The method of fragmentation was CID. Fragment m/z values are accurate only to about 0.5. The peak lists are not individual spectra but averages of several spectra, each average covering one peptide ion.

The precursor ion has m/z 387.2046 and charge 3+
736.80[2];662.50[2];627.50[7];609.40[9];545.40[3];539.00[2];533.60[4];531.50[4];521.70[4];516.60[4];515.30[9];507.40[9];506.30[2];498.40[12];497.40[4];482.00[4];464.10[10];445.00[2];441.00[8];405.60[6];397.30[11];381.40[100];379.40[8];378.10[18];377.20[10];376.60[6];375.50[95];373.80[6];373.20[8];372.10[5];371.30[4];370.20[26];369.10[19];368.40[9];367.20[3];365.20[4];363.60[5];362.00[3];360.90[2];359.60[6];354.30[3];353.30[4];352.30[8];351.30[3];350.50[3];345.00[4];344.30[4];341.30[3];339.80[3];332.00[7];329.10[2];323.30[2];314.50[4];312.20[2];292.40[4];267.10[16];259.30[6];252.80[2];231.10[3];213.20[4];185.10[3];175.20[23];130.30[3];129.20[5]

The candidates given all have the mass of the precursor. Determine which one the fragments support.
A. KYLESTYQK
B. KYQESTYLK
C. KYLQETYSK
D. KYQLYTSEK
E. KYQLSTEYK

C.

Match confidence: confident, 99%
Identified fragments:
ion	m/z
y3 +YSK	397.30
y4 +T	498.40
y5 +E	627.50
b2 +KY	292.40
b4++ +LQ	267.10
b5 +E	662.50
b7++ +TY	464.10
y3-H2O	379.40
y5-H2O	609.40
b8++ or y8-H2O++	507.40
prec-H2O+++	381.40